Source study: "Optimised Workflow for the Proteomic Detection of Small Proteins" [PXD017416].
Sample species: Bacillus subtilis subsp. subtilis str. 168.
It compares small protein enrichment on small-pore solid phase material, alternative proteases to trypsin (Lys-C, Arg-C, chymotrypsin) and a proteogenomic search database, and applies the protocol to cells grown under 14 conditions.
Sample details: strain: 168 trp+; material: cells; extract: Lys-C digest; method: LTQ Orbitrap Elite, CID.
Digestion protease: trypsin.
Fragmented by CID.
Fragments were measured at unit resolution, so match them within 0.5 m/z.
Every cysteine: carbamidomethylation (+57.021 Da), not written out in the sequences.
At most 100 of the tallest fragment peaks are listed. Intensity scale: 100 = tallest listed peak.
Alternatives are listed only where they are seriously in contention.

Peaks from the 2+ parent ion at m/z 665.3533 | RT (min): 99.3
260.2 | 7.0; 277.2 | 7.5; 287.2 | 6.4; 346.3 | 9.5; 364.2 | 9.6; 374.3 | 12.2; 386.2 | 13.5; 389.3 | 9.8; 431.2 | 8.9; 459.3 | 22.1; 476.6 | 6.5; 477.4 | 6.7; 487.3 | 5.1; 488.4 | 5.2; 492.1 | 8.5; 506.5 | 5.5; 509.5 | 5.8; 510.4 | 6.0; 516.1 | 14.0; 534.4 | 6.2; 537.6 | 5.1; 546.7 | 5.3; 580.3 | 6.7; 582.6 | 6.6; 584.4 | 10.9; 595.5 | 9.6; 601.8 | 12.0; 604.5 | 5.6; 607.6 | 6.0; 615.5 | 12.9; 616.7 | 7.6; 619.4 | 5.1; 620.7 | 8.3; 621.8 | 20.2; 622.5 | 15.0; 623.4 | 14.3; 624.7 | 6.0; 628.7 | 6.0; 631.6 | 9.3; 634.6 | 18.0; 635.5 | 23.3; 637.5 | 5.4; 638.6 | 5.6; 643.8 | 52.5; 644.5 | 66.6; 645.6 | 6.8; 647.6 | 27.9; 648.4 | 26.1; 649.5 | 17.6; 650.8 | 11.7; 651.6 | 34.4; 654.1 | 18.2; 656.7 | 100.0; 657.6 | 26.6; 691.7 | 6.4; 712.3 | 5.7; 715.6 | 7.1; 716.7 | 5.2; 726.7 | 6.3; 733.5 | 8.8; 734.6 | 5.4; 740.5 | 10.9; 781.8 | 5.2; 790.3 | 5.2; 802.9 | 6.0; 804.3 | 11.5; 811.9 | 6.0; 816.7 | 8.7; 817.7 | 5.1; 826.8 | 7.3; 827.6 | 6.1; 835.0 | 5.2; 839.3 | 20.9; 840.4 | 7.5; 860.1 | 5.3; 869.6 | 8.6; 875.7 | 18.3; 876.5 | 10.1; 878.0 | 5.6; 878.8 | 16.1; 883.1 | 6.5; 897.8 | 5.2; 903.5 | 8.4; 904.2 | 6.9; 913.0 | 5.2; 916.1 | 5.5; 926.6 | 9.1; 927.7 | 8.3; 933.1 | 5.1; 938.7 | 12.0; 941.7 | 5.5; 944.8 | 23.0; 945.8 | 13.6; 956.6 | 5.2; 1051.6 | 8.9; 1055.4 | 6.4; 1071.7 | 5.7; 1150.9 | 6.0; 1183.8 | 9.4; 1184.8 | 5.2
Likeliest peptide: (carb)-NEVQTDLIGGIK (prob. 90%)
Mods: carbamylation on the N-terminus | Matched intensity: 22% | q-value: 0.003 | Stretches of unproven order: N1-E2, D6-L7
Peak labels:
p-H2O²⁺	656.7
y9	944.8
y9 M+1	945.8
b3	386.2
b5	615.5
y4	374.3
b8-H2O	938.7
b11	1183.8
y9-H2O	926.6
y8	816.7
y7	715.6
y2	260.2
b2	287.2
b8	956.6
b11 M+1	1184.8
y5	487.3
y8 M+1	817.7